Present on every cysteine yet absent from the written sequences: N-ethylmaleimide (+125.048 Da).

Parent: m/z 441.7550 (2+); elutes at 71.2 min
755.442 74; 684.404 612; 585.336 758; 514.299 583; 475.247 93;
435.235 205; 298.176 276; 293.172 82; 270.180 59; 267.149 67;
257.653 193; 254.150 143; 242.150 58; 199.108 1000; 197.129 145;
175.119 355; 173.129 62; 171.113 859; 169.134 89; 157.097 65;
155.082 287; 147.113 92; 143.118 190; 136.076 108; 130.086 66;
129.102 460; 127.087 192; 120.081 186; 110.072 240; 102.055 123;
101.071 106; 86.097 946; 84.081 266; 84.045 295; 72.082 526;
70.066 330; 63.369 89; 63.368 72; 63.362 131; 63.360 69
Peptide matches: {"[Delta:H(2)C(2)]-TAVAPIER": 0.75}
Neutral mass: 881.495 Da
Fragment annotation: 175.119 = y1, 514.299 = y4, 257.653 = y4(2+), 585.336 = y5, 293.172 = y5(2+), 684.404 = y6, 755.442 = y7, 199.108 = b2, 298.176 = b3, 171.113 = a2, 270.180 = a3, 242.150 = internal AVA, 70.066 = P immonium, 72.082 = V immonium, 84.045 = E-18 immonium, 86.097 = L/I immonium, 102.055 = E immonium

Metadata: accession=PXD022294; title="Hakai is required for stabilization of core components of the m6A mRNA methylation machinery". The sample is from Drosophila melanogaster. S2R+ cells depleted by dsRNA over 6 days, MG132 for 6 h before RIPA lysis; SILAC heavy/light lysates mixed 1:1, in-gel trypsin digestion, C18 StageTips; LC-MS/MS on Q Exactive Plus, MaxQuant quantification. Conditions of this sample: strain: S2R+; material: cells; genotype: control knockdown (lacZ dsRNA). Proteins were subjected to digestion with trypsin. Peptides were fragmented with HCD and the spectra were recorded on Q Exactive Plus.